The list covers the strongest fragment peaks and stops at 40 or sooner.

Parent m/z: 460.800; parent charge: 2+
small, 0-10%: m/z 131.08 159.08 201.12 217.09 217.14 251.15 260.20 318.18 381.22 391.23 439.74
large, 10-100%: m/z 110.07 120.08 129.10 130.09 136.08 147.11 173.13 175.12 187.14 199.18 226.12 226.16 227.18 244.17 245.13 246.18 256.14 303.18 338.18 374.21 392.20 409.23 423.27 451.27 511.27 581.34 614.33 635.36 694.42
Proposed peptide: LILSLHPK
Est. probability: 99%
Modifications: none
Calculated mass: 919.5855 Da
Explained intensity: 51%
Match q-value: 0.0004
Neutral mass: 919.585 Da
Order not shown by the fragments: S4-L5
Peaks accounted for: 199.18: a2, 694.42: y6, 129.10: y1-H2O, 110.07: imm(H), 244.17: y2, 451.27: internal LSLH, 227.18: b2, 147.11: y1, 581.34: y5, 226.16: y2-H2O, 130.09: y1-NH3, 338.18: internal SLH, 381.22: y3

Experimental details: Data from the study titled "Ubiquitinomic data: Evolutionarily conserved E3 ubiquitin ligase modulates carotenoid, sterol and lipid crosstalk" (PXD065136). Species: Phaffia rhodozyma. Proteins were extracted from 12 h cultures in urea buffer, alkylated with iodoacetamide, digested with trypsin and desalted on C18. K-ε-GG peptides were enriched by antibody. Analysis used nanoLC C18 on a Q Exactive HF-X in positive mode, DDA top20 with HCD. Sample details: strain: CBS 6938; material: cells; time: 12 h culture; extract: K-ε-GG ubiquitin remnant peptide enrichment. Enzyme: trypsin. Precursors were fragmented using HCD; instrument: Q Exactive HF-X.